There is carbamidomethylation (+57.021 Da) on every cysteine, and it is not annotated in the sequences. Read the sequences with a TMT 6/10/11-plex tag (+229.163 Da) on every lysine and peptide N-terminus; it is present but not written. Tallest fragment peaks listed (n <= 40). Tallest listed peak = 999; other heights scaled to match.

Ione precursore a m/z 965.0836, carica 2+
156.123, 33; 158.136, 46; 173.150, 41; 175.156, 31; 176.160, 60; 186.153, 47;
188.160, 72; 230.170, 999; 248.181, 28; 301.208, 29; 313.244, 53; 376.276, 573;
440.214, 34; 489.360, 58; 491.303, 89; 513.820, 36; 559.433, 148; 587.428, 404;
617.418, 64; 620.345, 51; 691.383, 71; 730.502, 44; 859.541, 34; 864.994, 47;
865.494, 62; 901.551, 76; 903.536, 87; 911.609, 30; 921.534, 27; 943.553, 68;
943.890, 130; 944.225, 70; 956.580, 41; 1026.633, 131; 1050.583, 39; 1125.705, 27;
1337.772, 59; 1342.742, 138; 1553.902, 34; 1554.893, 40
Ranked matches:
- KPINDVLAEDK (confidence 99%)
Mass error: -1.3 ppm | Backbone bonds with an ion: 8 of 10 | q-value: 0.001 | Protein match: Small ribosomal subunit protein mS22 (Mrps22, Q9CXW2) | Location: 135-145 | Species: Mus musculus | Precursor neutral mass: 1928.153 Da | Residues the ladder does not order: P2-N4
Fragment matches:
156.123, 33 none; 158.136, 46 none; 173.150, 41 none; 175.156, 31 none; 176.160, 60 none; 186.153, 47 none;
188.160, 72 none; 230.170, 999 tag ion; 248.181, 28 none; 301.208, 29 none; 313.244, 53 none; 376.276, 573 y(1);
440.214, 34 int. PIND; 489.360, 58 none; 491.303, 89 y(2); 513.820, 36 b(5)²⁺; 559.433, 148 a(1); 587.428, 404 b(1);
617.418, 64 none; 620.345, 51 y(3); 691.383, 71 y(4); 730.502, 44 none; 859.541, 34 none; 864.994, 47 none;
865.494, 62 none; 901.551, 76 none; 903.536, 87 y(6); 911.609, 30 b(4); 921.534, 27 none; 943.553, 68 none;
943.890, 130 none; 944.225, 70 none; 956.580, 41 p-NH3²⁺; 1026.633, 131 b(5); 1050.583, 39 none; 1125.705, 27 b(6);
1337.772, 59 none; 1342.742, 138 y(10); 1553.902, 34 b(10); 1554.893, 40 b(10) iso1

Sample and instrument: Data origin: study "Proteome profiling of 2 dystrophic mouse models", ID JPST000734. Taxon: Mus musculus. Recorded for this sample: strain: C57BL/6 background; material: tibialis anterior muscle; health: mixed: healthy and Duchenne muscular dystrophy models; multiplexed genotypes: wild type, mdx, mdx52 (3 mice each); fraction: IEF fraction 64. Enzyme: trypsin. Which instrument and fragmentation? Q Exactive and HCD.